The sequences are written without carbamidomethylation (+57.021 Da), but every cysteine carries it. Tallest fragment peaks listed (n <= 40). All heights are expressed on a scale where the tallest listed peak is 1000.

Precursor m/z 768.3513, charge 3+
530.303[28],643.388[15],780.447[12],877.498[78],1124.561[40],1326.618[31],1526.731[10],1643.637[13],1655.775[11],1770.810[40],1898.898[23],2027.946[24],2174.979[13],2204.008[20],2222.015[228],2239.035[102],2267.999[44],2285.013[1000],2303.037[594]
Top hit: QM[Oxidation]EKDETVSDCSPHIANIGR
Confidence: 90%
Formula: C92H151N29O36S2
Calculated monoisotopic mass: 2302.0318 Da
Error: +0.1 ppm
Cleavages seen: 12 of 19
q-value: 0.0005
From protein: F-actin-capping protein subunit beta (Capzb, P47757)
Position in protein: 196-215
Neutral mass: 2302.032 Da
Order not fixed by the main ion series: T7-V8, S9-D10, C11-S12, A16-R20
Peak annotations: y5 (530.30), y6 (643.39), y7 (780.45), y8 (877.50), y10 (1124.56), y12 (1326.62), y14 (1526.73), b14-NH3 (1643.64), y15 (1655.78), y16 (1770.81), y17 (1898.90), y18 (2027.95), y19 (2174.98), parent (2303.04)

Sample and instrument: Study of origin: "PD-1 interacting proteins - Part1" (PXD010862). The sample originates from Mus musculus. Conditions of this sample: material: CD4+ effector T cells; extract: Strep-Tactin affinity purification of PD-1 complexes. Proteins were digested with trypsin. The experiment used Orbitrap Fusion Lumos as its mass spectrometer. Fragments with a clear isotope pattern were recalculated as singly charged ions.